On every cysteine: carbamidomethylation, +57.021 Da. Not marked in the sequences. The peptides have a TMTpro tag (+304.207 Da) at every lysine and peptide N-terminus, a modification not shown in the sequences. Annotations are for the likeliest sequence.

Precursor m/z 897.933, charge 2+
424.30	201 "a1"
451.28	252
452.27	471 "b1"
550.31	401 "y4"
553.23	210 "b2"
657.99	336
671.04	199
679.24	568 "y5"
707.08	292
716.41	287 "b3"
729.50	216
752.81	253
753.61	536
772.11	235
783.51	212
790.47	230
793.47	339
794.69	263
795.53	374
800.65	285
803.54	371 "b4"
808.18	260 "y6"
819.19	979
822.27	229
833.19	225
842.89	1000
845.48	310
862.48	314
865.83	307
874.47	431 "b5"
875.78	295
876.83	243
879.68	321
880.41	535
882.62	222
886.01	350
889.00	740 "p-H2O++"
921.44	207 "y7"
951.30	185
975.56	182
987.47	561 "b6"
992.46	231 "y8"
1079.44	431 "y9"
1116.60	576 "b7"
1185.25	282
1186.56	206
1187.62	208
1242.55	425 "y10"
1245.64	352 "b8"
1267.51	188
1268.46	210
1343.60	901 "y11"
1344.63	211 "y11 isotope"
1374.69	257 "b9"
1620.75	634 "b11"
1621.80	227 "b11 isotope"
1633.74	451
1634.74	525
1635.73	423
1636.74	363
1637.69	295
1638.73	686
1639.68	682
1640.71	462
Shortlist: {"FTYSALEEEMDR": "very high"}
Mods: only the fixed ones | Chemical formula: C72[13C]7H120N16[15N]2O27S | Calculated mass: 1793.8467 Da | Bond coverage: 10 of 11 | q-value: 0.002 | Neutral mass: 1793.851 Da

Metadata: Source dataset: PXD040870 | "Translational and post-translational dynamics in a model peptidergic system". In terms of species, the sample is from Rattus norvegicus. Sample details: strain: Sprague Dawley; material: supraoptic nucleus (neuronal cell bodies); group: treatments mixed within TMT plex: control and 48 h water deprivation; fraction: 13. Enzyme: trypsin. Spectra were acquired by CID fragmentation; the instrument was Orbitrap Fusion Lumos. Expect fragment mass errors of up to 0.5 m/z.